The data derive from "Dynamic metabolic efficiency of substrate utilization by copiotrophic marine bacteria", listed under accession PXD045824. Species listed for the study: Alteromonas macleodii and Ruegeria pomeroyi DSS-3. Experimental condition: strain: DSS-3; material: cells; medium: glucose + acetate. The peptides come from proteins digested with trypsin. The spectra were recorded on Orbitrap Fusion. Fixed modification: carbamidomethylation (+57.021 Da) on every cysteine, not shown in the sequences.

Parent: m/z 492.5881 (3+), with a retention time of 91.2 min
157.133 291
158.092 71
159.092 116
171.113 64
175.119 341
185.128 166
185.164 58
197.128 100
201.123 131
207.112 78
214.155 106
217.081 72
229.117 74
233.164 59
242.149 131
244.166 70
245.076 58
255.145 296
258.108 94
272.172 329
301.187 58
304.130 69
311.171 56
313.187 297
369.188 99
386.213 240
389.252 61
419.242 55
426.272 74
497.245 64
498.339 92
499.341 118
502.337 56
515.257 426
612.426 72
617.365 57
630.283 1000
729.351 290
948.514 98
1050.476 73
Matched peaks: a(2) 157.133; y(1)-NH3 158.092; y(1) 175.119; b(2) 185.128; internal-IS 201.123; internal-LQ-CO 214.155; internal-DE-CO 217.081; internal-LQ 242.149; internal-DE 245.076; y(2)-NH3 255.145; y(2) 272.172; b(3) 313.187; y(3)-NH3 369.188; y(3) 386.213; b(4) 426.272; y(4)-H2O 497.245; y(4) 515.257; y(5) 630.283; y(6) 729.351; y(9) 1050.476
Suggested sequence: ALQISSFVDENPR - near certain, 99%
Precursor error: +0.6 ppm
Share of listed intensity explained: 75%
Backbone bonds with an ion: 9 of 12
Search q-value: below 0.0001
Residues the ladder does not order: A1-L2, S5-F7